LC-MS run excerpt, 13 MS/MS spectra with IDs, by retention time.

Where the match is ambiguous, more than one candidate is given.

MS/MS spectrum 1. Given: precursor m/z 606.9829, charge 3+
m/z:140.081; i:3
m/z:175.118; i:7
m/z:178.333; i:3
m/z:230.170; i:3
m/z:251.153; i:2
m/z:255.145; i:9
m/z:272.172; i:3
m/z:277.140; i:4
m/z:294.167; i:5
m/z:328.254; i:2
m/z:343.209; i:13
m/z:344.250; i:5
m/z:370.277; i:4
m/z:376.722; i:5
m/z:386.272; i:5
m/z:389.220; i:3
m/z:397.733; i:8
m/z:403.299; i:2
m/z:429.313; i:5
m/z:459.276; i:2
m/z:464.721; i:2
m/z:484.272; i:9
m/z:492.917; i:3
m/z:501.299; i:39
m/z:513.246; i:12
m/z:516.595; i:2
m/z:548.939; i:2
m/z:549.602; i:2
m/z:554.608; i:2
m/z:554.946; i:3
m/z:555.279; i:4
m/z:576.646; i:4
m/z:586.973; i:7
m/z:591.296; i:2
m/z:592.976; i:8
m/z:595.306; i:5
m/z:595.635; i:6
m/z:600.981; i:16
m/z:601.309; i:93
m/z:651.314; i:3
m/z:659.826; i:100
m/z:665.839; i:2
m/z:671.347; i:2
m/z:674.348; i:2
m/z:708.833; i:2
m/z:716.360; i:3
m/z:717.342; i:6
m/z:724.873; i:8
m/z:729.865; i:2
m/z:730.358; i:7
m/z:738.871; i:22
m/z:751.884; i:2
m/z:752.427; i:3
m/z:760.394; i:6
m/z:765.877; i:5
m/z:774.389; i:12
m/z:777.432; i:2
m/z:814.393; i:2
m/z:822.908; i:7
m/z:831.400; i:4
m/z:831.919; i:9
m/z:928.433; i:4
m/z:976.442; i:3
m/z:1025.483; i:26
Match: (tmt)-RDHRPPC(cam)AQEAPR
How sure: very high
Mass error: -0.1 ppm | Intensity explained: 78% | Bonds covered: 10 of 12 | From protein: Sequestosome-1 (SQSTM1, Q13501) | Precursor neutral mass: 1817.927 Da
Marked peaks:
y1+ 175.118
y2+ 272.172
y3+ 343.209
y6+ 671.347
y8+ 928.433
y8++ 464.721
y9+ 1025.483
y9++ 513.246
y10++ 591.296
y11++ 659.826
y12++ 717.342
b1+ 386.272
b2+ 501.299
b2++ 251.153
b4++ 397.733
b9++ 674.348
b10++ 738.871
b11++ 774.389
b12++ 822.908
y2-NH3+ 255.145
y11-NH3++ 651.314
y12-NH3++ 708.833
b2-NH3+ 484.272
b4-NH3+ 777.432
b4-NH3++ 389.220
b9-NH3++ 665.839
b10-H2O++ 729.865
b10-NH3++ 730.358
b11-NH3++ 765.877
precursor-H2O+++ 600.981
precursor-NH3+++ 601.309
internal HR 294.167
intact tag 230.170

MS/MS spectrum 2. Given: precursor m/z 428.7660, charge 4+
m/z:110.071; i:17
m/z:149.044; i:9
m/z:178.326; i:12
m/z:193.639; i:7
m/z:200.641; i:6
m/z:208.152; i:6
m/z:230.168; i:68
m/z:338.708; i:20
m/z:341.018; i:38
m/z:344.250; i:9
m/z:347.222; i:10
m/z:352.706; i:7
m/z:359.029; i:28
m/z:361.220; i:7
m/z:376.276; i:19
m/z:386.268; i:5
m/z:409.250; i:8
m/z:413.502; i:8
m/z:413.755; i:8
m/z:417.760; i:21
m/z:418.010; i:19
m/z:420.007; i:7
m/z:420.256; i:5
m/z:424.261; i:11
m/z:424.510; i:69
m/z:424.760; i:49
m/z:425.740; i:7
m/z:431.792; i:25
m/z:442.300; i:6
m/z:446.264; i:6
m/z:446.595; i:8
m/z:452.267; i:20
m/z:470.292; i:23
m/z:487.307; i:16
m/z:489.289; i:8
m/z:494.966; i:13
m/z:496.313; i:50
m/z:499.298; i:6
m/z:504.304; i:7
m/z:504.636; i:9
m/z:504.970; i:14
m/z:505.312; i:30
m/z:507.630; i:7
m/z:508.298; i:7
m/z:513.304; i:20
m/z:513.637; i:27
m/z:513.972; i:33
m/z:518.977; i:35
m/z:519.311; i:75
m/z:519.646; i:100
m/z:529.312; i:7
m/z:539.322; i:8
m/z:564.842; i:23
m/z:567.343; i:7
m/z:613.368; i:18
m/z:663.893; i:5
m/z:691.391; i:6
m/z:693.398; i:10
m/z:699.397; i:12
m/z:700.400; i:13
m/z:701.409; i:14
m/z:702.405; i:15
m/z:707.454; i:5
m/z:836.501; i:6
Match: (tmt)-RTPHEK(tmt)EK(tmt)
How sure: very high
Mass error: -0.0 ppm | Intensity explained: 39% | Bonds covered: 6 of 7 | From protein: Alpha-globin transcription factor CP2 (TFCP2, Q12800) | Precursor neutral mass: 1711.035 Da
Marked peaks:
y1+ 376.276
y3++ 431.792
y4++ 496.313
y5++ 564.842
y6++ 613.368
y6+++ 409.250
y7++ 663.893
b1+ 386.268
b1++ 193.639
b4++ 361.220
b5++ 425.740
b7+++ 446.264
y2-H2O+ 487.307
b2-NH3+ 470.292
b3-NH3+ 567.343
b4-NH3++ 352.706
precursor-H2O++++ 424.261
precursor-NH3++++ 424.510
Imm-H 110.071
intact tag 230.168
precursor-NH3++++ 13C 424.760
b7+++ 13C 446.595

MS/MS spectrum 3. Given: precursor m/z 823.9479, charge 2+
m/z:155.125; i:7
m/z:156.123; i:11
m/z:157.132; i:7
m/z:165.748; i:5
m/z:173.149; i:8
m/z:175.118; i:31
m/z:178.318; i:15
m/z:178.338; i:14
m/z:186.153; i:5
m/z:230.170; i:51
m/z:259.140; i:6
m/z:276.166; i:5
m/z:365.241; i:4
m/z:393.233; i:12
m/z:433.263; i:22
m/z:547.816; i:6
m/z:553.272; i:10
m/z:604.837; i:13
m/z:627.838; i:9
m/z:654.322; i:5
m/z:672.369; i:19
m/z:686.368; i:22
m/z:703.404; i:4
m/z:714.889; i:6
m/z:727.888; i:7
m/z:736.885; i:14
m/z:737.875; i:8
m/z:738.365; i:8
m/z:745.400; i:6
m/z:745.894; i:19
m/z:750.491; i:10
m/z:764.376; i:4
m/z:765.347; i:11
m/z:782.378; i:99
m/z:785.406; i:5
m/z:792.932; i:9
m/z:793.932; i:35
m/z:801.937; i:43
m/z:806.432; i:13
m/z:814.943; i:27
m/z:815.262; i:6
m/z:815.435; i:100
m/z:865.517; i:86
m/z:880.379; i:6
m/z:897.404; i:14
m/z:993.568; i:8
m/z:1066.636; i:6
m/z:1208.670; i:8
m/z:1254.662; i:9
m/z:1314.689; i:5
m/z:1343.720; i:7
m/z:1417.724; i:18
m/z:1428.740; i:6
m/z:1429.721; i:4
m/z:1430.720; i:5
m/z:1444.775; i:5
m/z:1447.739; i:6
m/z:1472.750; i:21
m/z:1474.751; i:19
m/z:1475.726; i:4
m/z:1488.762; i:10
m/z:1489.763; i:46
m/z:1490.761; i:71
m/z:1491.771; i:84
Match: (tmt)-YK(tmt)DQTGGYTR
How sure: very high
Mass error: -1.0 ppm | Intensity explained: 49% | Bonds covered: 8 of 9 | From protein: Large ribosomal subunit protein bL17m (MRPL17, Q9NRX2) | Precursor neutral mass: 1645.881 Da
Marked peaks:
y1+ 175.118
y2+ 276.166
y5+ 553.272
y6+ 654.322
y7+ 782.378
y8+ 897.404
y9+ 1254.662
y9++ 627.838
b1+ 393.233
b2+ 750.491
b3+ 865.517
b4+ 993.568
b5++ 547.816
b7+ 1208.670
b7++ 604.837
b8++ 686.368
b9++ 736.885
y2-NH3+ 259.140
y7-NH3+ 765.347
y8-NH3+ 880.379
b9-H2O++ 727.888
a1+ 365.241
precursor-H2O++ 814.943
precursor-NH3++ 815.435
intact tag 230.170

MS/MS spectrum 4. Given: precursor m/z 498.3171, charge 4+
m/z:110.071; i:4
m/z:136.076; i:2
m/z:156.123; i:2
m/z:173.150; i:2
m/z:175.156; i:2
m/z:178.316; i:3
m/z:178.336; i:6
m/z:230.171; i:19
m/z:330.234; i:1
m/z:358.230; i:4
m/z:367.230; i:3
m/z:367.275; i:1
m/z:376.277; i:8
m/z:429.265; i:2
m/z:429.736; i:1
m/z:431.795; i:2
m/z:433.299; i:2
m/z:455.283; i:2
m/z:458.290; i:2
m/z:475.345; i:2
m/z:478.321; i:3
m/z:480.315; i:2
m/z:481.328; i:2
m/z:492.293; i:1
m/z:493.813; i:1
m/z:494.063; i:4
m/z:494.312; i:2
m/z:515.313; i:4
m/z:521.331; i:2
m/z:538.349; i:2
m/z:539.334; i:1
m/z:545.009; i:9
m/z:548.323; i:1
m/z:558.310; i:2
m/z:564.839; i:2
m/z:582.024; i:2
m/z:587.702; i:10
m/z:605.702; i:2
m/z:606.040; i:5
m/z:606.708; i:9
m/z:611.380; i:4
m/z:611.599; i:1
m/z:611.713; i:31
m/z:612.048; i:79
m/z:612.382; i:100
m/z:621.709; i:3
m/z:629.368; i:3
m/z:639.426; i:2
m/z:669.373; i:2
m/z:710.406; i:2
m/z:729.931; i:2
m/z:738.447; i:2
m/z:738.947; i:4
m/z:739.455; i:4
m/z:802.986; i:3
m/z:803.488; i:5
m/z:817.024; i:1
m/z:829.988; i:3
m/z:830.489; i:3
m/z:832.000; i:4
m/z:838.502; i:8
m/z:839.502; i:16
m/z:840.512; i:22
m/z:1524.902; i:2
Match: (tmt)-QAEK(tmt)NVEK(tmt)K(tmt)
How sure: high
Mass error: -0.1 ppm | Intensity explained: 18% | Bonds covered: 8 of 8 | From protein: Large ribosomal subunit protein uL13 (RPL13A, P40429) | Precursor neutral mass: 1989.239 Da
Marked peaks:
y1+ 376.277
y2++ 367.275
y3++ 431.795
y4++ 481.328
y5++ 538.349
y6+++ 478.321
y7+++ 521.331
y8++ 817.024
y8+++ 545.009
b1+ 358.230
b2+ 429.265
b3+ 558.310
b4++ 458.290
b5++ 515.313
b6++ 564.839
b7++ 629.368
a1+ 330.234
precursor-H2O++++ 493.813
precursor-NH3++++ 494.063
intact tag 230.171
precursor-NH3++++ 13C 494.312

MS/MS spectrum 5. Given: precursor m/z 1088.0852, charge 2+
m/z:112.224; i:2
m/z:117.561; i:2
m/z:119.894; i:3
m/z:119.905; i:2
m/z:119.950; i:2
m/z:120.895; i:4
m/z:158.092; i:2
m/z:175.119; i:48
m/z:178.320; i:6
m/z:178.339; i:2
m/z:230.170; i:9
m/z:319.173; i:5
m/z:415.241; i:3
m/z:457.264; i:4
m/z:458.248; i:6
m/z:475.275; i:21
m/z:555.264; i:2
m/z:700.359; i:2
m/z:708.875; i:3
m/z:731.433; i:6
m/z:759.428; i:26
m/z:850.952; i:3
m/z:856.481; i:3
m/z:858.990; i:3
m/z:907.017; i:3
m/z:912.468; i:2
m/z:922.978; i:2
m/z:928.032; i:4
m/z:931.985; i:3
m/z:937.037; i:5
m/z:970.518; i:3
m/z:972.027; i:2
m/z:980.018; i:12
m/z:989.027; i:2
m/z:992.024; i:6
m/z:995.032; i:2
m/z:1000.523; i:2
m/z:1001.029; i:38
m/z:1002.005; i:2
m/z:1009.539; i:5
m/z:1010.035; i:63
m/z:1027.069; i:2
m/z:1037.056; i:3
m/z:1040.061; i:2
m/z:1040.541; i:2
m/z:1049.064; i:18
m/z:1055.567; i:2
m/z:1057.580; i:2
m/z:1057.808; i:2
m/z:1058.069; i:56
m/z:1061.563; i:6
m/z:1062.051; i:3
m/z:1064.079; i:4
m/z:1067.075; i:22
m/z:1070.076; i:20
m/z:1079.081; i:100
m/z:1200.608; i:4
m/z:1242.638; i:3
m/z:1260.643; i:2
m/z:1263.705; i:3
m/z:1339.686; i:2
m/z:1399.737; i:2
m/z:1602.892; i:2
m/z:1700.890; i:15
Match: (ac)-MEVK(tmt)PPPGRPQPDSGRR
How sure: high
Mass error: -1.1 ppm | Intensity explained: 52% | Bonds covered: 7 of 16 | From protein: Heterogeneous nuclear ribonucleoprotein A3 (HNRNPA3, P51991) | Precursor neutral mass: 2174.156 Da
Marked peaks:
y1+ 175.119
y4+ 475.275
y8+ 912.468
y13++ 708.875
y15++ 937.037
b4+ 759.428
b5+ 856.481
b9+ 1263.705
b13+ 1700.890
b13++ 850.952
b15++ 922.978
b16++ 1001.029
y1-NH3+ 158.092
y4-H2O+ 457.264
y4-NH3+ 458.248
y13-NH3++ 700.359
y15-H2O++ 928.032
b16-H2O++ 992.024
a4+ 731.433
precursor-H2O++ 1079.081
intact tag 230.170

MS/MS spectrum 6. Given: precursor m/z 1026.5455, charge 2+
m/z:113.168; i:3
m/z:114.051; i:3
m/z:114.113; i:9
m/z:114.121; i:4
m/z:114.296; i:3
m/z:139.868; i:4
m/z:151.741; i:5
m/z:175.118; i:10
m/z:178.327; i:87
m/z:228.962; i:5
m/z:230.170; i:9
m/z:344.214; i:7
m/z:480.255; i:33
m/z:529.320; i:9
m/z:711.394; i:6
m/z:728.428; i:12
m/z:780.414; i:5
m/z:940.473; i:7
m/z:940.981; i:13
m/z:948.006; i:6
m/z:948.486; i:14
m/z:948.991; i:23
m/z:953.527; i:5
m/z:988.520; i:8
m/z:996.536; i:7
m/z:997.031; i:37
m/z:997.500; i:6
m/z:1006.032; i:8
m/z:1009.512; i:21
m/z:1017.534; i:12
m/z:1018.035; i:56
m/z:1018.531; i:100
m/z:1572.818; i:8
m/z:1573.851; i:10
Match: (tmt)-NIRDNEEK(tmt)DSAFR
How sure: high
Mass error: -1.8 ppm | Intensity explained: 46% | Bonds covered: 4 of 12 | Precursor neutral mass: 2051.076 Da
Marked peaks:
y1+ 175.118
y4+ 480.255
b1+ 344.214
b4+ 728.428
b9+ 1572.818
b4-NH3+ 711.394
precursor-H2O++ 1017.534
precursor-NH3++ 1018.035
intact tag 230.170
precursor-NH3++ 13C 1018.531

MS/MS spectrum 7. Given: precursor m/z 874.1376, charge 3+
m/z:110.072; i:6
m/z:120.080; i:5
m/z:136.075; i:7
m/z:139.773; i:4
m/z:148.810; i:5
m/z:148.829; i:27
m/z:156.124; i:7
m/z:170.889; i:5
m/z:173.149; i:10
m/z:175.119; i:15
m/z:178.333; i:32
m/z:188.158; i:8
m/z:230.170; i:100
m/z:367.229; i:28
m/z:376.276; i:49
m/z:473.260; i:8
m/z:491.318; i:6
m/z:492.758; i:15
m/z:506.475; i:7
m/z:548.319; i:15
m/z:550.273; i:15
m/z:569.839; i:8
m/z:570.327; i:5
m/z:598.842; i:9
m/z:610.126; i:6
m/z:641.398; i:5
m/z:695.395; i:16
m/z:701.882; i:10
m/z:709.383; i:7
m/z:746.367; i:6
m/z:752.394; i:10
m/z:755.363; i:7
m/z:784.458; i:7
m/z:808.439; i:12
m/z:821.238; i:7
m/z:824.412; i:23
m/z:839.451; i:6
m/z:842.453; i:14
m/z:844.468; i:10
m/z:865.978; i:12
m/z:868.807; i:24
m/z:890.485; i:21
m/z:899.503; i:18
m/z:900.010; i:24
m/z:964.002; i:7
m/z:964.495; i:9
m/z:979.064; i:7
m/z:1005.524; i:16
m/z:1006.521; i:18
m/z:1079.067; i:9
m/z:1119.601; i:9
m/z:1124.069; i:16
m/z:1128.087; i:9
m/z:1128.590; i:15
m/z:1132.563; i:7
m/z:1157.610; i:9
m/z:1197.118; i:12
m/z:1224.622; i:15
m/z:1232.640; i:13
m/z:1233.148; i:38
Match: (tmt)-HVENDGYK(tmt)TIYFFGDK(tmt)
How sure: very high
Mass error: -1.2 ppm | Intensity explained: 39% | Bonds covered: 8 of 15 | From protein: Phosphomannomutase 2 (PMM2, O15305) | Precursor neutral mass: 2619.391 Da
Marked peaks:
y1+ 376.276
y3+ 548.319
y4+ 695.395
y5+ 842.453
y6+ 1005.524
b1+ 367.229
b4+ 709.383
b5+ 824.412
b10++ 808.439
y11-NH3++ 890.485
Imm-H 110.072
Imm-F 120.080
Imm-Y 136.075
intact tag 230.170
y6+ 13C 1006.521

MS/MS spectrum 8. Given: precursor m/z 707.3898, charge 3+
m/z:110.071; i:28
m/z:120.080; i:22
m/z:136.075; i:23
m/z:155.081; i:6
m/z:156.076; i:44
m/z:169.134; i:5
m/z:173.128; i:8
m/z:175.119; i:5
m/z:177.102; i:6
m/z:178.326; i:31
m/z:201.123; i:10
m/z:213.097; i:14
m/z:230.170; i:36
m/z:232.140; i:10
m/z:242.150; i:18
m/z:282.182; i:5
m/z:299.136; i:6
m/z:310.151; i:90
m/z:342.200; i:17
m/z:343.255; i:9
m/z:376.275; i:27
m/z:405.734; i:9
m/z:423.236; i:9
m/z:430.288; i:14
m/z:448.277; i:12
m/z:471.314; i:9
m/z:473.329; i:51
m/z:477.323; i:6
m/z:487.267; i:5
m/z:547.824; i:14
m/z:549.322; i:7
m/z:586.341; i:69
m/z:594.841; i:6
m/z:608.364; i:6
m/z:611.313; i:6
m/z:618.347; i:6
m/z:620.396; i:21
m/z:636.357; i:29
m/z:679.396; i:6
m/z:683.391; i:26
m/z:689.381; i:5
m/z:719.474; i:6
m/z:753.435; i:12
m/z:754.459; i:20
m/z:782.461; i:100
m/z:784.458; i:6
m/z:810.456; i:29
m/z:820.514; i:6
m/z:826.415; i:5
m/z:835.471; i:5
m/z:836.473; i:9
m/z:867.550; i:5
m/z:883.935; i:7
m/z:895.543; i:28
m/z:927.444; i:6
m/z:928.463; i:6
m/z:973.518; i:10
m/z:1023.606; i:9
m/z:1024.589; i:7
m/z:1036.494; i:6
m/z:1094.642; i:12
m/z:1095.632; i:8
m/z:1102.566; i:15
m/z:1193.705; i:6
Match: (tmt)-IQDPVLQAVTSQTSLPGH
How sure: very high
Mass error: -0.0 ppm | Intensity explained: 52% | Bonds covered: 15 of 17 | From protein: tRNA (guanine-N(7)-)-methyltransferase (METTL1, Q9UBP6) | Precursor neutral mass: 2119.148 Da
Marked peaks:
y1+ 156.076
y2+ 213.097
y3+ 310.151
y4+ 423.236
y6+ 611.313
y8+ 826.415
y9+ 927.444
b1+ 343.255
b2+ 471.314
b3+ 586.341
b4+ 683.391
b5+ 782.461
b6+ 895.543
b7+ 1023.606
b8+ 1094.642
b9+ 1193.705
a6+ 867.550
internal PG 155.081
internal VT-CO 173.128
internal VT 201.123
internal LQ 242.150
Imm-H 110.071
intact tag 230.170
Likely also present: (tmt)-VTPPEGYEVVTVFPK(tmt) (3+, m/z 707.41): y1+ 376.275, b2+ 430.288, y2+ 473.329, y3+ 620.396, b5+ 753.435, b6+ 810.456, y5+ 820.514, b7+ 973.518, b8+ 1102.566

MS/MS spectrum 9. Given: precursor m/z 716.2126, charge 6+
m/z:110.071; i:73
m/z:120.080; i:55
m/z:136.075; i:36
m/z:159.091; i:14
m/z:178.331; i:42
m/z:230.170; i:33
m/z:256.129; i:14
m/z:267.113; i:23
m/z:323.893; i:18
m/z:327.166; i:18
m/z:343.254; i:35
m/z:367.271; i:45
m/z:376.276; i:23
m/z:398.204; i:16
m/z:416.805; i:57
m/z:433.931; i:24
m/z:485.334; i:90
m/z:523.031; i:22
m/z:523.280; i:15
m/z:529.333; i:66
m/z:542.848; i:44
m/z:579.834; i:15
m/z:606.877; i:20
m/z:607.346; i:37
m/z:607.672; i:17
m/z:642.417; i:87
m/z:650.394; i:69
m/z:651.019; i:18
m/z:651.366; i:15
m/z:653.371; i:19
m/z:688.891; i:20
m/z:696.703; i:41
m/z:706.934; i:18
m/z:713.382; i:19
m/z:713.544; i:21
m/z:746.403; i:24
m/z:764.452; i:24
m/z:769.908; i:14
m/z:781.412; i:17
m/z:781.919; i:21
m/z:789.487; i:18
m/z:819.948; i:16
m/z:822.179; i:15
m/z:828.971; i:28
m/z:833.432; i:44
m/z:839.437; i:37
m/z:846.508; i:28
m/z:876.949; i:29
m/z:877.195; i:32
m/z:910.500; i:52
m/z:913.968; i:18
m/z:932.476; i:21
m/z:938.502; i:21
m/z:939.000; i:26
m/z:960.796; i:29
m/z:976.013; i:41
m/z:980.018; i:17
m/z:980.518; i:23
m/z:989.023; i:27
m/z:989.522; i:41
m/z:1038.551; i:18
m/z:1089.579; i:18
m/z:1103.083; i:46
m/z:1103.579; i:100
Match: (tmt)-LWLFGYDEQRQPLTVEHMYEDISQDHVK(tmt)K(tmt)
How sure: very high
Mass error: -0.6 ppm | Intensity explained: 74% | Bonds covered: 22 of 28 | From protein: Ubiquitin-like-conjugating enzyme ATG3 (ATG3, Q9NT62) | Precursor neutral mass: 4291.232 Da
Marked peaks:
y1+ 376.276
y2++ 367.271
y3++ 416.805
y4++ 485.334
y4+++ 323.893
y5++ 542.848
y6++ 606.877
y7++ 650.394
y7+++ 433.931
y8++ 706.934
y9++ 764.452
y10++ 828.971
y11++ 910.500
y12++ 976.013
y12+++ 651.019
y13+++ 696.703
b1+ 343.254
b2+ 529.333
b3+ 642.417
b4+ 789.487
b5+ 846.508
b11++ 833.432
b13++ 938.502
b14++ 989.023
b15++ 1038.551
b16++ 1103.083
b17+++ 781.412
b21+++ 960.796
b14-H2O++ 980.018
b14-NH3++ 980.518
precursor-NH3^6 713.382
Imm-H 110.071
Imm-F 120.080
Imm-Y 136.075
Imm-W 159.091
intact tag 230.170
precursor-NH3^6 13C 713.544
b13++ 13C 939.000
b14++ 13C 989.522
b16++ 13C 1103.579

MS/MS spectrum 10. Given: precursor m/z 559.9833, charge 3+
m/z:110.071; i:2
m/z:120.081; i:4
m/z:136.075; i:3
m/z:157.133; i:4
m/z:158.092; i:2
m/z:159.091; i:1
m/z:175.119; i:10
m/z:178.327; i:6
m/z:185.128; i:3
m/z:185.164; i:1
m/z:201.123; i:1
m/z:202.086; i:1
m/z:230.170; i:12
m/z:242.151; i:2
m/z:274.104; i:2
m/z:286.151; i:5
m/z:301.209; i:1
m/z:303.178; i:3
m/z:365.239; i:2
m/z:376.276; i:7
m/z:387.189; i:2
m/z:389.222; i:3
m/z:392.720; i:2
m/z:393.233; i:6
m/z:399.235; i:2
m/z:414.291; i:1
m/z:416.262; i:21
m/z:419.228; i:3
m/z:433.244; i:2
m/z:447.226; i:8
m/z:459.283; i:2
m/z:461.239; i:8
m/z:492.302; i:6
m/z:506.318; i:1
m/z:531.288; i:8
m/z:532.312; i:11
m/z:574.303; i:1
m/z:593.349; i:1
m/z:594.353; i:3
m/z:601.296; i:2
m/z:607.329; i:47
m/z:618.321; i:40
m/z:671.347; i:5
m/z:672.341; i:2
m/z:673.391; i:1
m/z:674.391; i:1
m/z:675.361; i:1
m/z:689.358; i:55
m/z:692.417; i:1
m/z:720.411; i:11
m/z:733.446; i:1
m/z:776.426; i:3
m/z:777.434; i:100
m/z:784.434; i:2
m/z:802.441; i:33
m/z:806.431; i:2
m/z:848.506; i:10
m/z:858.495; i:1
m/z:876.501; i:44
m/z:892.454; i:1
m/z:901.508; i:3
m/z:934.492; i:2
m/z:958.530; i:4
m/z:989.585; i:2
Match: (tmt)-YVDIGVLASDLQR
How sure: very high
Mass error: -1.2 ppm | Intensity explained: 84% | Bonds covered: 12 of 12 | From protein: Nuclear valosin-containing protein-like (NVL, O15381) | Precursor neutral mass: 1676.928 Da
Marked peaks:
y1+ 175.119
y2+ 303.178
y3+ 416.262
y4+ 531.288
y5+ 618.321
y6+ 689.358
y7+ 802.441
y8+ 901.508
y9+ 958.530
b1+ 393.233
b2+ 492.302
b3+ 607.329
b4+ 720.411
b5+ 777.434
b6+ 876.501
b7+ 989.585
y1-NH3+ 158.092
y2-NH3+ 286.151
y3-NH3+ 399.235
y5-NH3+ 601.296
y6-H2O+ 671.347
y7-H2O+ 784.434
y7-H2O++ 392.720
b6-H2O+ 858.495
a1+ 365.239
a4+ 692.417
a6+ 848.506
internal LA-CO 157.133
internal LA 185.128
internal LQ 242.151
internal ASD 274.104
internal LASD 387.189
Imm-Y 136.075
intact tag 230.170

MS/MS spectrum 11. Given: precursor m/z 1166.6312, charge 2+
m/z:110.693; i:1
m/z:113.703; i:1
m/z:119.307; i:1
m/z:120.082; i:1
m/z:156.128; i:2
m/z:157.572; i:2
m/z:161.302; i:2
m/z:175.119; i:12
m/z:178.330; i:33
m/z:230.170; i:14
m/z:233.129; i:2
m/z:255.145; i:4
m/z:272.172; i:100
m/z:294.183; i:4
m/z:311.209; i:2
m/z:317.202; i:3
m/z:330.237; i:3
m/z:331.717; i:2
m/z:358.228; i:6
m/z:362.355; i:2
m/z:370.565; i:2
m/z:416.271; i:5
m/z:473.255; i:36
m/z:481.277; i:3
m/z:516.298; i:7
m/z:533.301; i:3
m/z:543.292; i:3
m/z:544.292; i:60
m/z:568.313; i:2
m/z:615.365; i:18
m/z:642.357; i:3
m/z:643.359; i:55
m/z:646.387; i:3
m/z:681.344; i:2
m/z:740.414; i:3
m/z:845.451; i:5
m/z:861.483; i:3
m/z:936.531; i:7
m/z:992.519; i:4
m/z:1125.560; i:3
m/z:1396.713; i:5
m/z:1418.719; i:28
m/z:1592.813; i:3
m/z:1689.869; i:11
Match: (tmt)-QDAVPPVPAALQSMPTLDPR
How sure: high
Mass error: +0.8 ppm | Intensity explained: 72% | Bonds covered: 8 of 19 | From protein: Zinc finger CCCH domain-containing protein 4 (ZC3H4, Q9UPT8) | Precursor neutral mass: 2331.248 Da
Marked peaks:
y1+ 175.119
y2+ 272.172
y13+ 1396.713
y16++ 845.451
b1+ 358.228
b2+ 473.255
b3+ 544.292
b4+ 643.359
b5+ 740.414
b7+ 936.531
y2-NH3+ 255.145
a1+ 330.237
a3+ 516.298
a4+ 615.365
internal VPP 294.183
internal PAALQ 481.277
intact tag 230.170

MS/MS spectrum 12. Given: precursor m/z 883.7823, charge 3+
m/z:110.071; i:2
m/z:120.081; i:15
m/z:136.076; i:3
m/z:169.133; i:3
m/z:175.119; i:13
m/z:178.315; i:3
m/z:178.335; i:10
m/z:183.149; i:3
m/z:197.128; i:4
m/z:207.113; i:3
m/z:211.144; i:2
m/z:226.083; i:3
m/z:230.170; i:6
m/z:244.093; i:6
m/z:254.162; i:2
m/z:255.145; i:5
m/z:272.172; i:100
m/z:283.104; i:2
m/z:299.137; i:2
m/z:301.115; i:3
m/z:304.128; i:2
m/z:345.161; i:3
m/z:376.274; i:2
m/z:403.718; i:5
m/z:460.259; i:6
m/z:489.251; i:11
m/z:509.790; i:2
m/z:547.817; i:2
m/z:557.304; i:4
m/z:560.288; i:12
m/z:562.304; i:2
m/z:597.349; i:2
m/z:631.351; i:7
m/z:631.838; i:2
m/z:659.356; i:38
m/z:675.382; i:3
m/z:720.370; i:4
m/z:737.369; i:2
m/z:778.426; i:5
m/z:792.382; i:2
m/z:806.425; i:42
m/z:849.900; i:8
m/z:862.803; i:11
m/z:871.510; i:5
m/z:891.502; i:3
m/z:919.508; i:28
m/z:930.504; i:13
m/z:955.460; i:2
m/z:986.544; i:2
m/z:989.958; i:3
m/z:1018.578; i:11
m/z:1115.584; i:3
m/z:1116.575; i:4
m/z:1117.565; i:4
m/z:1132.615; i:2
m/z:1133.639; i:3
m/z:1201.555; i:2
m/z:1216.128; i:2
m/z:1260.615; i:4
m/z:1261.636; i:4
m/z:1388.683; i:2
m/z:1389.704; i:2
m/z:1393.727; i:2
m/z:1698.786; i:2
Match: (tmt)-SGDAVFLVNEGAGSGEPLYGLDPR
How sure: very high
Mass error: -1.3 ppm | Intensity explained: 73% | Bonds covered: 15 of 23 | From protein: 4-hydroxyphenylpyruvate dioxygenase-like protein (HPDL, Q96IR7) | Precursor neutral mass: 2648.325 Da
Marked peaks:
y1+ 175.119
y2+ 272.172
y5+ 557.304
y6+ 720.370
y8+ 930.504
y10+ 1116.575
y12+ 1260.615
y14+ 1388.683
b3+ 489.251
b4+ 560.288
b5+ 659.356
b6+ 806.425
b7+ 919.508
b8+ 1018.578
b9+ 1132.615
y2-H2O+ 254.162
y2-NH3+ 255.145
b9-NH3+ 1115.584
a6+ 778.426
internal PL-CO 183.149
internal PL 211.144
internal NE-H2O 226.083
internal NE 244.093
internal NEG-H2O 283.104
internal NEG 301.115
Imm-F 120.081
Imm-Y 136.076
intact tag 230.170

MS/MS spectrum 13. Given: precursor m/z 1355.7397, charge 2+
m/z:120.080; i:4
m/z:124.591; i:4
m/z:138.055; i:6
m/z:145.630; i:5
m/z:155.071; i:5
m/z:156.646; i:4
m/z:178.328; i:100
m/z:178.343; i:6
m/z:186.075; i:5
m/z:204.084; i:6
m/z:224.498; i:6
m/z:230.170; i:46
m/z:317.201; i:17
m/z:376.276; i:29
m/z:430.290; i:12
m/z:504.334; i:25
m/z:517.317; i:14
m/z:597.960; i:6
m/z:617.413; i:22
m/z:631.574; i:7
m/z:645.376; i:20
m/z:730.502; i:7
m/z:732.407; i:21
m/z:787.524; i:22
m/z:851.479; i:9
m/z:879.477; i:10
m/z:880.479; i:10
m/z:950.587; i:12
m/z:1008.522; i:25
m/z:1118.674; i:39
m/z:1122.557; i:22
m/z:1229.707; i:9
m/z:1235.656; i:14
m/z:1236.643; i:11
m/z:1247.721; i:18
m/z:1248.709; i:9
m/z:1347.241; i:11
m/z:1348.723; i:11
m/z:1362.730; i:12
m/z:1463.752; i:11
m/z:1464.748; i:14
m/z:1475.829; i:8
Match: (tmt)-SLSQSFENLLDEPAYGLIQK(tmt)
How sure: very high
Mass error: +0.6 ppm | Intensity explained: 69% | Bonds covered: 18 of 19 | Precursor neutral mass: 2709.465 Da
Marked peaks:
y1+ 376.276
y2+ 504.334
y3+ 617.413
y4+ 730.502
y5+ 787.524
y6+ 950.587
y8+ 1118.674
y9+ 1247.721
y11+ 1475.829
b1+ 317.201
b2+ 430.290
b3+ 517.317
b4+ 645.376
b5+ 732.407
b6+ 879.477
b7+ 1008.522
b8+ 1122.557
b9+ 1235.656
b10+ 1348.723
b11+ 1463.752
y9-H2O+ 1229.707
a6+ 851.479
Imm-F 120.080
intact tag 230.170
b6+ 13C 880.479
b11+ 13C 1464.748

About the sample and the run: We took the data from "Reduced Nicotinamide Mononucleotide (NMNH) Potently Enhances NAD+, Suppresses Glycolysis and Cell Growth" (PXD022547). Organism: Homo sapiens. Proteins were cut into peptides with trypsin. The instrument in this experiment was Orbitrap Fusion Lumos; ions were fragmented by HCD.